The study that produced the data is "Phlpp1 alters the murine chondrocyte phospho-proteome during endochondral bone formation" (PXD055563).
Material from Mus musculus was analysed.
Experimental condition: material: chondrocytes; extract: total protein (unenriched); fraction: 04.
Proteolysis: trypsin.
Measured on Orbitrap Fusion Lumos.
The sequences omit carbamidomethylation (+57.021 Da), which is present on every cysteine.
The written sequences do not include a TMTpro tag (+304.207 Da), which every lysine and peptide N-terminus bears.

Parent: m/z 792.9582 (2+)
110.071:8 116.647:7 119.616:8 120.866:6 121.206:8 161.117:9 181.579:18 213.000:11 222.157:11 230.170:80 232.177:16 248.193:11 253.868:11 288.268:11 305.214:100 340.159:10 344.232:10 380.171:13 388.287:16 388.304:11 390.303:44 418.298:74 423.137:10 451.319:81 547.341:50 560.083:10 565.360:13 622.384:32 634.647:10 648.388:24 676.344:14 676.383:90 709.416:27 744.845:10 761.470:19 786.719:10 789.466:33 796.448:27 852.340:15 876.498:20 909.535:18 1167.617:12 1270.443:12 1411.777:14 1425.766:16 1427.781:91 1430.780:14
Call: LEELSSGNK (prob. 0.99)
Modified residues: only the fixed ones; Theoretical neutral mass: 1583.9016 Da; Mass error: +0.2 ppm; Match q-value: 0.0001; From protein: CCAAT/enhancer-binding protein zeta (Cebpz, A0A0R4J046); Species: Mus musculus; Precursor neutral mass: 1583.902 Da; Order taken from the database: none
Interpreted peaks: whole tag = 305.214; a1 = 390.303; b1 = 418.298; y1 = 451.319; b2 = 547.341; y2 = 565.360; y3 = 622.384; a3 = 648.388; b3 = 676.383; y4 = 709.416; a4 = 761.470; b4 = 789.466; y5 = 796.448; b5 = 876.498; y6 = 909.535; y8 = 1167.617